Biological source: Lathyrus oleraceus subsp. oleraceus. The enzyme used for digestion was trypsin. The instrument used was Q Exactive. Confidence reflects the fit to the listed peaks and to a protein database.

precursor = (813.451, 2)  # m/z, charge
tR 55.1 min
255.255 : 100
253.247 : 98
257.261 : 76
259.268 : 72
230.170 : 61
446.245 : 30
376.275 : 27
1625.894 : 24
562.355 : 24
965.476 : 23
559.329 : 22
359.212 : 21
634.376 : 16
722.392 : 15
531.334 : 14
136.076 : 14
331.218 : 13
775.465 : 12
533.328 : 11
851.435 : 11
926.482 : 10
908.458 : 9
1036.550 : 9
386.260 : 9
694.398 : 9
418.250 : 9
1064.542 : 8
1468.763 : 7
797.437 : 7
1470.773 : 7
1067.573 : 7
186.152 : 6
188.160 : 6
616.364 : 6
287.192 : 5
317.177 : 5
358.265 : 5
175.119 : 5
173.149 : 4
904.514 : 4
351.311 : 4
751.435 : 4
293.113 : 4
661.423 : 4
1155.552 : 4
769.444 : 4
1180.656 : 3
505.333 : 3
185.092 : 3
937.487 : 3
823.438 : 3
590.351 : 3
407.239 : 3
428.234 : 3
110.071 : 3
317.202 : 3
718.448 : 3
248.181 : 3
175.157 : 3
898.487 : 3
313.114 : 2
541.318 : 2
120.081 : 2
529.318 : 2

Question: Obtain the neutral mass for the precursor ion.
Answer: The expression (m/z − 1.00728) × 2 evaluates to 1624.887 Da.

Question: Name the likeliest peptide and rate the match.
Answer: (+229.16)-ESLYEGGVWK(+229.16) (0.99)

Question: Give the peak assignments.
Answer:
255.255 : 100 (?)
253.247 : 98 (?)
257.261 : 76 (?)
259.268 : 72 (?)
230.170 : 61 (tag ion)
446.245 : 30 (b2)
376.275 : 27 (y1)
1625.894 : 24 (prec)
562.355 : 24 (y2)
965.476 : 23 (b7)
559.329 : 22 (b3)
359.212 : 21 (b1)
634.376 : 16 (?)
722.392 : 15 (b4)
531.334 : 14 (a3)
136.076 : 14 (immonium Y)
331.218 : 13 (a1)
775.465 : 12 (y5)
533.328 : 11 (?)
851.435 : 11 (b5)
926.482 : 10 (?)
908.458 : 9 (b6)
1036.550 : 9 (a8)
386.260 : 9 (?)
694.398 : 9 (a4)
418.250 : 9 (a2)
1064.542 : 8 (b8)
1468.763 : 7 (?)
797.437 : 7 (?)
1470.773 : 7 (?)
1067.573 : 7 (y7)
186.152 : 6 (?)
188.160 : 6 (?)
616.364 : 6 (?)
287.192 : 5 (?)
317.177 : 5 (?)
358.265 : 5 (y1-18)
175.119 : 5 (?)
173.149 : 4 (?)
904.514 : 4 (y6)
351.311 : 4 (?)
751.435 : 4 (?)
293.113 : 4 (?)
661.423 : 4 (y3)
1155.552 : 4 (?)
769.444 : 4 (?)
1180.656 : 3 (y8)
505.333 : 3 (?)
185.092 : 3 (?)
937.487 : 3 (a7)
823.438 : 3 (a5)
590.351 : 3 (?)
407.239 : 3 (?)
428.234 : 3 (b2-18)
110.071 : 3 (?)
317.202 : 3 (?)
718.448 : 3 (y4)
248.181 : 3 (?)
175.157 : 3 (?)
898.487 : 3 (?)
313.114 : 2 (?)
541.318 : 2 (b3-18)
120.081 : 2 (?)
529.318 : 2 (?)

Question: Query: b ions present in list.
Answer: b1, b2, b3, b4, b5, b6, b7 and b8.

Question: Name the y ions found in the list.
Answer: y1, y2, y3, y4, y5, y6, y7 and y8.